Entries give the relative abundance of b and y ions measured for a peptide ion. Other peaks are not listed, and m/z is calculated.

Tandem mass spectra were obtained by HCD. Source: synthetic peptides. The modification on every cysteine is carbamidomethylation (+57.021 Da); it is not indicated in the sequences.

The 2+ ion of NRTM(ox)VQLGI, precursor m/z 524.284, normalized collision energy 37
519.234;100 = b4
746.361;90 = b6
189.123;64 = y2
618.303;64 = b5
132.102;43 = y1
260.121;34 = b4++
916.467;15 = b8
271.151;13 = b2
309.655;12 = b5++
859.445;12 = b7
372.199;11 = b3
302.207;10 = y3
373.684;7 = b6++
430.226;2 = b7++

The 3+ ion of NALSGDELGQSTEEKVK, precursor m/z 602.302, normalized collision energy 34
1005.521;100 = y9
753.868;62 = y14++
186.087;61 = b2
820.441;47 = y7
299.171;36 = b3
147.113;31 = y1
810.410;29 = y15++
710.352;23 = y13++
1118.605;23 = y10
733.409;19 = y6
246.181;14 = y2
374.276;14 = y3
948.500;14 = y8
559.806;12 = y10++
632.361;11 = y5
681.841;10 = y12++
503.319;9 = y4
624.328;8 = y11++
687.294;7 = b7
386.203;5 = b4
1247.648;5 = y11
410.724;4 = y7++
1419.696;3 = y13

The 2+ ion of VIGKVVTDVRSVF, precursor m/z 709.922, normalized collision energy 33
922.499;100 = y8
1021.568;89 = y9
607.356;72 = y5
1206.684;60 = y11
627.382;48 = b12++
823.431;47 = y7
213.160;43 = b2
497.345;40 = b5
603.846;30 = y11++
166.086;19 = y1
398.276;18 = b4
722.383;13 = y6
812.488;13 = b8
660.388;11 = y12++
575.335;10 = y10++
596.413;9 = b6
270.181;5 = b3
508.288;3 = y4
1149.663;3 = y10

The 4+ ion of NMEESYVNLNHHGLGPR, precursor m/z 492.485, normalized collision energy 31
557.797;100 = y10++
607.331;54 = y11++
636.358;27 = y6
499.299;26 = y5
500.775;23 = y9++
732.379;23 = y13++
444.233;22 = y8++
688.863;14 = y12++
387.212;13 = y7++
773.417;11 = y7
887.459;11 = y8
246.091;10 = b2
329.193;10 = y3
488.588;7 = y13+++
375.133;6 = b3
318.682;5 = y6++
405.223;5 = y11+++
796.900;5 = y14++
591.208;4 = b5
372.200;3 = y10+++
442.277;3 = y4
459.578;3 = y12+++
504.176;3 = b4
1114.586;3 = y10
175.119;2 = y1
272.172;2 = y2
334.186;2 = y9+++
531.602;2 = y14+++
861.421;2 = y15++
754.271;1 = b6
1000.544;1 = y9